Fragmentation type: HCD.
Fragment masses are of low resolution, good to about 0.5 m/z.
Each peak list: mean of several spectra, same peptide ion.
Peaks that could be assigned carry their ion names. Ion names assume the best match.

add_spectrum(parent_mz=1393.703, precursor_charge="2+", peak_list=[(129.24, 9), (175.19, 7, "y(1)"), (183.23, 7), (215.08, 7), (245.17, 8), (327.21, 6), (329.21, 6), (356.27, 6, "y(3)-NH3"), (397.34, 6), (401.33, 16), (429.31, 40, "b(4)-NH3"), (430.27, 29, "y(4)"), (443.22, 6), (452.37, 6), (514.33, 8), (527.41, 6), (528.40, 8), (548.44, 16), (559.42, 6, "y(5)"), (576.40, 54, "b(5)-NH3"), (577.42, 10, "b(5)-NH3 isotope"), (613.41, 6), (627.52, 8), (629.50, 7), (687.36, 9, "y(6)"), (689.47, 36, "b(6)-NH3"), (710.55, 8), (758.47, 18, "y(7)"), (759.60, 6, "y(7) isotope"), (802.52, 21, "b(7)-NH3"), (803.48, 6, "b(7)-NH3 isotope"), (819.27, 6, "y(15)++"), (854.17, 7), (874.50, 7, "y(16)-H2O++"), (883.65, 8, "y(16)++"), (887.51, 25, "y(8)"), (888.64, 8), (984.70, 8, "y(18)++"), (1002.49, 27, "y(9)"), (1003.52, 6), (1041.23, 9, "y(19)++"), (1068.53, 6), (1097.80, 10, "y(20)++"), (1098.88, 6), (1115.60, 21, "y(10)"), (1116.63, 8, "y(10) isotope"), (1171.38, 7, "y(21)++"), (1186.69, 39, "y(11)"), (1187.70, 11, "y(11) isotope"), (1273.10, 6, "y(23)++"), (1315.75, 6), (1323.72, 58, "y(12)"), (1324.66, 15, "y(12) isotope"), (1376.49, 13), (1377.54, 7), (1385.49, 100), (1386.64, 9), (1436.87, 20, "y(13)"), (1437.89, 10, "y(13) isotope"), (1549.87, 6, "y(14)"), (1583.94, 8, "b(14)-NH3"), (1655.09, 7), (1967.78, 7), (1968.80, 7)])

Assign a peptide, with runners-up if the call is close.
- QLGFFLLSDESLLHAIDEAQEGPTR - 99%

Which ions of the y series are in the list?
y1, y4, y5, y6, y7, y8, y9, y10, y11, y12, y13, y14, y15, y16, y18, y19, y20, y21 and y23.

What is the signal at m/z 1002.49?
It is y(9) at m/z 1002.49: the last 9 residues (DEAQEGPTR), charge 1+.